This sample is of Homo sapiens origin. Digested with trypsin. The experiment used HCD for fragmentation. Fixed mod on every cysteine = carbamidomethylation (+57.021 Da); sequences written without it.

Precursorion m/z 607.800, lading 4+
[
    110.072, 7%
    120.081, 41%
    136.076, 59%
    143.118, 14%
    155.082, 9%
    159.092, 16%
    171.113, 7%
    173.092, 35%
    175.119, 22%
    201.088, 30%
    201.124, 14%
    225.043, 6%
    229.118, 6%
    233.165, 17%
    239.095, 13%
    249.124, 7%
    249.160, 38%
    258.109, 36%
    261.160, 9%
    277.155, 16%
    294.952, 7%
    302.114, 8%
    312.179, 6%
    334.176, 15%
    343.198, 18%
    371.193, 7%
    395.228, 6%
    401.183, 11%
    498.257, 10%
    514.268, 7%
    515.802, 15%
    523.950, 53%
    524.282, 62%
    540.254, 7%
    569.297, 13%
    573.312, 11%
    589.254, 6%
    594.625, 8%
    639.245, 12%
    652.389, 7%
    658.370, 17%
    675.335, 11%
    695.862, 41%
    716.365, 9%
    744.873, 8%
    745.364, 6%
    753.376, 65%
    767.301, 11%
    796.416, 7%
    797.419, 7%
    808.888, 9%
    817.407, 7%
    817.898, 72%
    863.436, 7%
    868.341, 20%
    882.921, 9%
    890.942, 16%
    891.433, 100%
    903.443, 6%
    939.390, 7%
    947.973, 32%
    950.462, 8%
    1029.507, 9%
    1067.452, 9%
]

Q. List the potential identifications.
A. AEGLYLFEN(deam)GQRVSFFAWHR
Conf.: 99%
Runners-up: none found

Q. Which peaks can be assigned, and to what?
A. 175.119 y1 | 312.179 y2 | 498.257 y3 | 569.297 y4 | 716.365 y5 | 863.436 y6 | 950.462 y7 | 695.862 y11²⁺ | 753.376 y12²⁺ | 817.898 y13²⁺ | 891.433 y14²⁺ | 594.625 y14³⁺ | 947.973 y15²⁺ | 1029.507 y16²⁺ | 201.088 b2 | 258.109 b3 | 371.193 b4 | 808.888 y13-H2O²⁺ | 882.921 y14-NH3²⁺ | 173.092 a2 | 343.198 a4 | 143.118 int(GL-CO) | 171.113 int(GL) | 233.165 int(LF-CO) | 249.160 int(LY-CO) | 261.160 int(LF) | 277.155 int(LY) | 334.176 int(GLY) | 110.072 imm(H) | 120.081 imm(F) | 136.076 imm(Y) | 159.092 imm(W)

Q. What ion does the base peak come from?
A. m/z 891.433 is labelled y14²⁺, which refers to the last 14 residues (FENGQRVSFFAWHR), charge 2+.

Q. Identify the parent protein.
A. C-type lectin domain family 11 member A (CLEC11A, Q9Y240), residues 247 to 266.

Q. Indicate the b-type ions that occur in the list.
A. b2, b3 and b4.

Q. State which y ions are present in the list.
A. y1, y2, y3, y4, y5, y6, y7, y11, y12, y13, y14, y15 and y16.